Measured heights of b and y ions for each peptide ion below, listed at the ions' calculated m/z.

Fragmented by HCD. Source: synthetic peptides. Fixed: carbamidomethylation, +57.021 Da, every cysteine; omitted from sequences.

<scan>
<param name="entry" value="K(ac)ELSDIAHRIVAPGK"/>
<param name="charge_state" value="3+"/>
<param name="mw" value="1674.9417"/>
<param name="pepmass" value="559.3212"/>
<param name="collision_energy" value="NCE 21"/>
<mz>147.113 300.155 301.187 372.224 413.239 439.272 474.791 500.271 531.333 546.793 588.846 603.336 615.298 632.362 652.870 688.388 688.904 728.383 753.425 765.425</mz>
<rel_int>20 220 60 20 60 10 20 20 210 30 110 20 70 330 40 140 1000 20 210 70</rel_int>
<assignment>"y1" "b2" "y3" "y4" "b3" "y8++" "y9++" "b4" "y10++" "b9++" "y11++" "b10++" "b5" "y12++" "b11++" "b12++" "y13++" "b6" "y14++" "b14++"</assignment>
</scan>

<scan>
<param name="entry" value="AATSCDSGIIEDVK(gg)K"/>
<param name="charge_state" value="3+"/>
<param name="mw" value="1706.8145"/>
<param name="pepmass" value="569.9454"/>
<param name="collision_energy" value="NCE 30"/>
<mz>143.081 147.113 244.129 366.698 389.251 423.240 488.319 603.346 606.219 689.338 732.389 732.854 750.272 783.377 845.473 863.356 958.557 976.440 1015.578 1102.610 1217.637</mz>
<rel_int>240 120 90 20 300 170 210 610 20 60 1000 120 210 100 600 170 50 20 90 70 60</rel_int>
<assignment>"b2" "y1" "b3" "y5++" "y2" "y6++" "y3" "y4" "b6" "y11++" "y5" "y12++" "b8" "y13++" "y6" "b9" "y7" "b10" "y8" "y9" "y10"</assignment>
</scan>

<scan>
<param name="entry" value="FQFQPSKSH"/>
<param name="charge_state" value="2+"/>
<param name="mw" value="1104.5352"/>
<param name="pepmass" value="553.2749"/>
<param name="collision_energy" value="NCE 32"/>
<mz>156.077 243.109 276.134 278.148 371.204 423.203 458.236 551.261 555.289 683.347 830.416 950.473</mz>
<rel_int>930 210 830 20 80 140 80 20 1000 30 450 50</rel_int>
<assignment>"y1" "y2" "b2" "y5++" "y3" "b3" "y4" "b4" "y5" "y6" "y7" "b8"</assignment>
</scan>

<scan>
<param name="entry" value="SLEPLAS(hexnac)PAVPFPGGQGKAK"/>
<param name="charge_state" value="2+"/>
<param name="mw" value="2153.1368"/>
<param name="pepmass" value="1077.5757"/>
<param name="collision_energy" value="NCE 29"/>
<mz>201.123 218.150 330.166 403.266 427.219 540.303 588.346 611.340 627.354 742.421 889.489 912.996 986.542 1085.610 1156.647 1253.700</mz>
<rel_int>110 10 70 40 60 90 10 220 50 330 20 10 1000 90 30 670</rel_int>
<assignment>"b2" "y2" "b3" "y4" "b4" "b5" "y6" "b6" "y13++" "y8" "y9" "y17++" "y10" "y11" "y12" "y13"</assignment>
</scan>